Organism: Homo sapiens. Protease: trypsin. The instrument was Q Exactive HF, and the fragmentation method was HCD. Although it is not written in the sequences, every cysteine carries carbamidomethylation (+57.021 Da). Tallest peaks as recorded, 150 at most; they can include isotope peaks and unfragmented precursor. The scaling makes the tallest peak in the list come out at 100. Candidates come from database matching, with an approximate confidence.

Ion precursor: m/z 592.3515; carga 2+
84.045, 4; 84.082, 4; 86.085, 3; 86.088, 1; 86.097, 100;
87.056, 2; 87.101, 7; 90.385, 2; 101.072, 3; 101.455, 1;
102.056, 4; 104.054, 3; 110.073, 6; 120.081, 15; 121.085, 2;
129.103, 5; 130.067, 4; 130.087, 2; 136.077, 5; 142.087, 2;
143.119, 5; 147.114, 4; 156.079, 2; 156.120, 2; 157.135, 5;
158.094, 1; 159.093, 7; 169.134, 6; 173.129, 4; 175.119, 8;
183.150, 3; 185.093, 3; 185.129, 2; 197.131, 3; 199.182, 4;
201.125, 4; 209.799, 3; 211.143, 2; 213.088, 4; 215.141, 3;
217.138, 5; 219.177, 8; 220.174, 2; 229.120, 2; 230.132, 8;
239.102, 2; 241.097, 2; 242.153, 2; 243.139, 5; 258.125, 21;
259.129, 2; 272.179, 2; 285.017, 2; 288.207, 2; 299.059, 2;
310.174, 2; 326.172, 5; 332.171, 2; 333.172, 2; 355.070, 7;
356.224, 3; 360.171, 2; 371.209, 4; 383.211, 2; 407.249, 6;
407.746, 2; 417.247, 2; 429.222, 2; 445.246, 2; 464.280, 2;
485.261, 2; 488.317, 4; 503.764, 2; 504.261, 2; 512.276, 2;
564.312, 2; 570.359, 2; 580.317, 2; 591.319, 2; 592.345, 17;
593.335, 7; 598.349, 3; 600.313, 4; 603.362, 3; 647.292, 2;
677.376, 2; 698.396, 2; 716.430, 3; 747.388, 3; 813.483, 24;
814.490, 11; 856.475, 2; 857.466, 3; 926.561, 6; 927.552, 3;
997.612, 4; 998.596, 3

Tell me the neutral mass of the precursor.
In daltons, 1182.688, from (m/z − 1.00728) × 2.

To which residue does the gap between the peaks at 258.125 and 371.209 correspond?
The separation is 113.084, consistent with leucine or isoleucine (L/I) at residue mass 113.084.

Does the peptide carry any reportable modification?
No, none to report.

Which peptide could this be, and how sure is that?
WALPLDLSIR [0.99]

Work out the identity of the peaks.
175.12 → y1+ +R
288.21 → y2+ +I
488.32 → y4+ +LS
716.43 → y6+ +LD
813.48 → y7+ +P
407.25 → y7++
926.56 → y8+ +L
997.61 → y9+ +A
258.13 → b2+ +WA
371.21 → b3+ +L
158.09 → y1-NH3+
230.13 → a2+
592.35 → precursor++
157.14 → internal-AL-CO
173.13 → internal-LS-CO
183.15 → internal-LP-CO
185.13 → internal-AL
201.13 → internal-LS
211.14 → internal-LP
229.12 → internal-LD
326.17 → internal-PLD
86.10 → Imm-L/I
159.09 → Imm-W
87.10 → Imm-L/I 13C
259.13 → b2+ 13C
814.49 → y7+ 13C